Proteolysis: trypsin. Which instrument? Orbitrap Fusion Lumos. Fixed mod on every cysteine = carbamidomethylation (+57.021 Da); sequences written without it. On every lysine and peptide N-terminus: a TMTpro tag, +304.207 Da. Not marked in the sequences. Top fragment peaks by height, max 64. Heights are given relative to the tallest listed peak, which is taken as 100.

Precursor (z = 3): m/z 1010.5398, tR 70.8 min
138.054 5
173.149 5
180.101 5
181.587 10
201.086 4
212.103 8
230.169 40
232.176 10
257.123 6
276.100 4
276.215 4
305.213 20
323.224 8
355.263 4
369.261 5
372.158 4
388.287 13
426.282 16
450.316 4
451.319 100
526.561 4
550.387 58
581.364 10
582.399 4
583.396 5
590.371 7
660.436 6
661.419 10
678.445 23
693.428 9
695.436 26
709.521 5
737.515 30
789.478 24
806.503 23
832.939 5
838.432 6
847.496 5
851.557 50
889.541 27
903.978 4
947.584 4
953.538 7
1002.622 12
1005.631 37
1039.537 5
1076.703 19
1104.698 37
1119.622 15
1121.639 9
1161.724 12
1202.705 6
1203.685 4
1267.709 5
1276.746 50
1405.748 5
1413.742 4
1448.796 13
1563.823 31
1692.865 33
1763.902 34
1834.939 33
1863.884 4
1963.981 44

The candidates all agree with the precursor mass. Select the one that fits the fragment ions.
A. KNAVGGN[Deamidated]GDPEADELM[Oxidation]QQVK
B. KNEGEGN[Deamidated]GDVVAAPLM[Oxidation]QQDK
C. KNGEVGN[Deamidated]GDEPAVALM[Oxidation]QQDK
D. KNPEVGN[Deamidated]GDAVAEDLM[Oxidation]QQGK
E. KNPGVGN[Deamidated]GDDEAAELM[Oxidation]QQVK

KNPGVGN[Deamidated]GDDEAAELM[Oxidation]QQVK, option E. Series b and y, matched ions: 11 for A, 6 for B, 6 for C, 5 for D and 20 for E.

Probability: 0.99
Assigned peaks:
201.09	int(EA)
212.10	int(NP)
257.12	int(QQ)
276.10	int(M[Oxidation]Q)
305.21	tag ion
369.26	b1^2
426.28	b2^2
451.32	y1
550.39	y2
581.36	b6^2
660.44	y3-H2O
661.42	y3-NH3
678.45	y3
709.52	a1
737.52	b1
789.48	y4-NH3
806.50	y4
851.56	b2
889.54	y5-CH4SO
953.54	y5
1002.62	y6-CH4SO
1005.63	b4
1076.70	a5
1104.70	b5
1161.72	b6
1202.71	y8-CH4SO
1276.75	b7
1448.80	b9
1563.82	b10
1692.87	b11
1763.90	b12
1834.94	b13
1963.98	b14